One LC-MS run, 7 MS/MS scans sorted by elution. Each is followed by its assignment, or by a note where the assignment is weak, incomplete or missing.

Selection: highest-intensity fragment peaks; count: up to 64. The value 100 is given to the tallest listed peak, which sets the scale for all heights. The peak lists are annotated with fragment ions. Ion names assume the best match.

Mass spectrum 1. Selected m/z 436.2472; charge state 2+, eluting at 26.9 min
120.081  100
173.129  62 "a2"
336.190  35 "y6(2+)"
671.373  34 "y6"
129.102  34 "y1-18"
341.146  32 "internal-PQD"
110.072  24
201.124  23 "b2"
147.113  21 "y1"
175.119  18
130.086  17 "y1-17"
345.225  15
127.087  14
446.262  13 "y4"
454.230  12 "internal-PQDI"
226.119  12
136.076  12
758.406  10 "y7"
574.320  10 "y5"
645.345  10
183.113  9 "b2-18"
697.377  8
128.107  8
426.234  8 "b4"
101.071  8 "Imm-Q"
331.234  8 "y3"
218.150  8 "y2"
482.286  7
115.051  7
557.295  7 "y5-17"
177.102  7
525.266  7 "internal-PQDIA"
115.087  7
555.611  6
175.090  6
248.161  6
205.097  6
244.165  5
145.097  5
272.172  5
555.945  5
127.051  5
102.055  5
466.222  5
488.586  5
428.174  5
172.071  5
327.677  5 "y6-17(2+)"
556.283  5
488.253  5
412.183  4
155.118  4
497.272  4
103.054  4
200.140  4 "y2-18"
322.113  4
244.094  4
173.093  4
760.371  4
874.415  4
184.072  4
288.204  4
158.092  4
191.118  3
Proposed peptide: ISPQDIAK
Match probability: 0.99
Modified residues: none; Calculated mass: 870.4811 Da; Bond coverage: 7 of 7; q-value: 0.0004

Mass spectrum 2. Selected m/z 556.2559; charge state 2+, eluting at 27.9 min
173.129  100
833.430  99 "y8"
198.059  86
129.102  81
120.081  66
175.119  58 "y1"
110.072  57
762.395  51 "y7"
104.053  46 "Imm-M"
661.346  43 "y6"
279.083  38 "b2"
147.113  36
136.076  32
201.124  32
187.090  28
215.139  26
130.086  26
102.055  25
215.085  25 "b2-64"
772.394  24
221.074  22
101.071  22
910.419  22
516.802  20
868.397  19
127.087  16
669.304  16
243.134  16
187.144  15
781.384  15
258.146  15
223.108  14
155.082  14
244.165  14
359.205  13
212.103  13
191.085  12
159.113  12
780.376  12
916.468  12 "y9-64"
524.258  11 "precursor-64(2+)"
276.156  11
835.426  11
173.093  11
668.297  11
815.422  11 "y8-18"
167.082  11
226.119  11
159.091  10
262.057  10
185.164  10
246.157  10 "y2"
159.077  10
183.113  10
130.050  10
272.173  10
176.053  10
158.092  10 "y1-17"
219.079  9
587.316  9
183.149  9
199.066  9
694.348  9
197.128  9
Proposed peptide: MM[Oxidation]ATGMNIAR
Match probability: 0.80
Other candidates: M[Oxidation]MATGMNIAR, probability 0.20

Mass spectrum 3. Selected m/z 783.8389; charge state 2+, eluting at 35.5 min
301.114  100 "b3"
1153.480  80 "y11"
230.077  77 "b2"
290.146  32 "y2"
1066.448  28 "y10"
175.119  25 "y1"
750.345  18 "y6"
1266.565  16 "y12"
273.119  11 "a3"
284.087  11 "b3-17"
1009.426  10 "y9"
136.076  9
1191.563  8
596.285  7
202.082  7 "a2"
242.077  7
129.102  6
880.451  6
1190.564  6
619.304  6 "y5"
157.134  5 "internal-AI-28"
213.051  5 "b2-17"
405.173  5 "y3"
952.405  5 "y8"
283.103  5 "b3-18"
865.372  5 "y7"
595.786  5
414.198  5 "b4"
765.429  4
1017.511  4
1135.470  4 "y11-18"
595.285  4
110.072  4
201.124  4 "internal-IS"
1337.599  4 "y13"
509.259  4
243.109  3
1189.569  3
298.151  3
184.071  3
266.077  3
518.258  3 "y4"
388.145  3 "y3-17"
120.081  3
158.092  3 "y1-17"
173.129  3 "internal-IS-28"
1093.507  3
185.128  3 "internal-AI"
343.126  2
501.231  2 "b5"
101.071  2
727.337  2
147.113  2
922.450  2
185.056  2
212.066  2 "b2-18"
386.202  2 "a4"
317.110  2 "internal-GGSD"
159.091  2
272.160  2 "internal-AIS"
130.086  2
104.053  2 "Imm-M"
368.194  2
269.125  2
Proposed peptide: NDAISGGSDMTLDDR
Match probability: 0.99
Modified residues: none; Calculated mass: 1565.6628 Da; Bond coverage: 13 of 14; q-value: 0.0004

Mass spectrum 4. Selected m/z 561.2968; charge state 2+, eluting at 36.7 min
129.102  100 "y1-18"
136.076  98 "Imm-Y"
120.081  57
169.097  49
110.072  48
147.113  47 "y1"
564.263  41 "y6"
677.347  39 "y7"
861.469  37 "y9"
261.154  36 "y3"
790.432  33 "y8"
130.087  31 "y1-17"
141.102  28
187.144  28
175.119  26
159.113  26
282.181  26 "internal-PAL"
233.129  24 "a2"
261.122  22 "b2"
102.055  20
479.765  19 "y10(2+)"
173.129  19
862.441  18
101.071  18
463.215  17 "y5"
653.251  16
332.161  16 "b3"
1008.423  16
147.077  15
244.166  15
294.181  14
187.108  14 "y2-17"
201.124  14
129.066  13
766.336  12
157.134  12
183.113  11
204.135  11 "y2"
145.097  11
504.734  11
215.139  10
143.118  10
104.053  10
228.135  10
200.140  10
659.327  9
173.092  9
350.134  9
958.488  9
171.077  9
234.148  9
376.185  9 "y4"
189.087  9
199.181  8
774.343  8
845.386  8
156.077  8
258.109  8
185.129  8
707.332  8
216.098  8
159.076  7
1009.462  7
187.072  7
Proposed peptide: YPALLTSDGGK
Match probability: 0.99
Modified residues: none; Calculated mass: 1120.5764 Da; Bond coverage: 10 of 10; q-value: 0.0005

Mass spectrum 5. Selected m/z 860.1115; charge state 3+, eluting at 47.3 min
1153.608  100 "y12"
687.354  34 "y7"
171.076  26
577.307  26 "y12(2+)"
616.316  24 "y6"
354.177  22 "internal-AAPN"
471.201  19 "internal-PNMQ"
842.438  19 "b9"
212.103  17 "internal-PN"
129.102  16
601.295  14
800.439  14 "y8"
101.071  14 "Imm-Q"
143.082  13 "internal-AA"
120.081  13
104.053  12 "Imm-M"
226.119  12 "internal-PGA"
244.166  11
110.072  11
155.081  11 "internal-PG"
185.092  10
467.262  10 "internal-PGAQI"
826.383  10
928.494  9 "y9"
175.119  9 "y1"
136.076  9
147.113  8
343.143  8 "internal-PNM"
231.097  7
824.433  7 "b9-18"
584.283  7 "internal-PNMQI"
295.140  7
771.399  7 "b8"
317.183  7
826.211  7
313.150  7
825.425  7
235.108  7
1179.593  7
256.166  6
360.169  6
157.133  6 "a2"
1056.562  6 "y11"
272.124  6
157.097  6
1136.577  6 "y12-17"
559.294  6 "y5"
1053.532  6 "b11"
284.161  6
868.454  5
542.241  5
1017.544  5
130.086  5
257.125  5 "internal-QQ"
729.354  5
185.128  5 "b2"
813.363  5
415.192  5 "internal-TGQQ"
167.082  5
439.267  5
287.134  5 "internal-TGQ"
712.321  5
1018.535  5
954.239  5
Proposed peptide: AITGQQTAAPNMQIPGAQIAGGAQQR
Match probability: 0.90
Modified residues: none; Calculated mass: 2577.3082 Da; Bond coverage: 12 of 25; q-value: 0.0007

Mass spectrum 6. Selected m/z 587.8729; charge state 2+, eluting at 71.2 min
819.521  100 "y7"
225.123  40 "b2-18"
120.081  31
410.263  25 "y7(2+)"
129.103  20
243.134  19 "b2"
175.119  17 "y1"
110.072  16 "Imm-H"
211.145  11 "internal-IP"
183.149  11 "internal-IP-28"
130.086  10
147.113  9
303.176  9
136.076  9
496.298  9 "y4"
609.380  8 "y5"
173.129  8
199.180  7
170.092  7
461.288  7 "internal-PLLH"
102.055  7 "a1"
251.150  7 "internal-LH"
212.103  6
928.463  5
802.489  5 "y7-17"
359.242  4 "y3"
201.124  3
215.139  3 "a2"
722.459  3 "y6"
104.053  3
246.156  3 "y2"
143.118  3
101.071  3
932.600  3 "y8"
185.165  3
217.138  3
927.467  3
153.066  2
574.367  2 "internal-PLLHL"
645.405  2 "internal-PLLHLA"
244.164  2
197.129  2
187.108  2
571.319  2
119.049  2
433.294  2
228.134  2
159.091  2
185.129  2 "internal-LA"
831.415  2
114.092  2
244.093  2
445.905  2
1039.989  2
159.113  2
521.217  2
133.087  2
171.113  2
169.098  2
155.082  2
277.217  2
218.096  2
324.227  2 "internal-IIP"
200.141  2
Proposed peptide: [Acetyl]-SIIPLLHLAR
Match probability: 0.99
Modified residues: acetylation on the N-terminus; Calculated mass: 1173.7234 Da; Bond coverage: 8 of 9; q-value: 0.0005

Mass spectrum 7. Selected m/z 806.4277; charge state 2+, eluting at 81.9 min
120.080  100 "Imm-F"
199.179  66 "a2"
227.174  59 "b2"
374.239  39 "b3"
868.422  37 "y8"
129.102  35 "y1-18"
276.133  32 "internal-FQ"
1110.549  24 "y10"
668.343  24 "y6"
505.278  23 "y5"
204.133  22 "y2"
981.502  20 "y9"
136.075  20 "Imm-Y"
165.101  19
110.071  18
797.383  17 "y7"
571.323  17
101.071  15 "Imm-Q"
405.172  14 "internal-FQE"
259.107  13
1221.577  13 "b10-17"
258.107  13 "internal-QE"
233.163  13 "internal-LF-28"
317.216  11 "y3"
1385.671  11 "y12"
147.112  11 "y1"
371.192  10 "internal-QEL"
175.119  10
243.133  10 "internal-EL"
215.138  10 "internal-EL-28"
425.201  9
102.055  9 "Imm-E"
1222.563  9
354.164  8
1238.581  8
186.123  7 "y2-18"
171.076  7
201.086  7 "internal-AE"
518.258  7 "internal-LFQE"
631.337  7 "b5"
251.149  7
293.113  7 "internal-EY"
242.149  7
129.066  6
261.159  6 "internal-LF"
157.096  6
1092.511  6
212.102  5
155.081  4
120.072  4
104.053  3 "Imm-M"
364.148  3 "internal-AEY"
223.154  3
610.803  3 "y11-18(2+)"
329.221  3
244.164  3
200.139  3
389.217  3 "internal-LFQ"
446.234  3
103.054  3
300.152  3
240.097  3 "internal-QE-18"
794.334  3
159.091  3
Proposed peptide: ILFQELAEYMGLGK
Match probability: 0.99
Modified residues: none; Calculated mass: 1610.8378 Da; Bond coverage: 11 of 13; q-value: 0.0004

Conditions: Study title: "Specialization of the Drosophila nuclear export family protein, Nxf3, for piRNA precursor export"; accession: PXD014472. Sample source (organism): Drosophila melanogaster. Ovaries from about 100 w1118 flies lysed in RIPA buffer, Nxf3 immunoprecipitated with an antibody on protein A/G magnetic beads, trypsin-digested on beads, analysed on a Q Exactive HF and searched with SequestHT in Proteome Discoverer 2.2. The sample: strain: w1118; material: ovary; genotype: wild type (control); time: 3-5 days old; treatment: Nxf3 immunoprecipitation; extract: anti-Nxf3 immunoprecipitate, on-bead trypsin digest. Proteolysis was carried out with trypsin. Fragmentation was carried out by HCD, with Q Exactive HF as the instrument.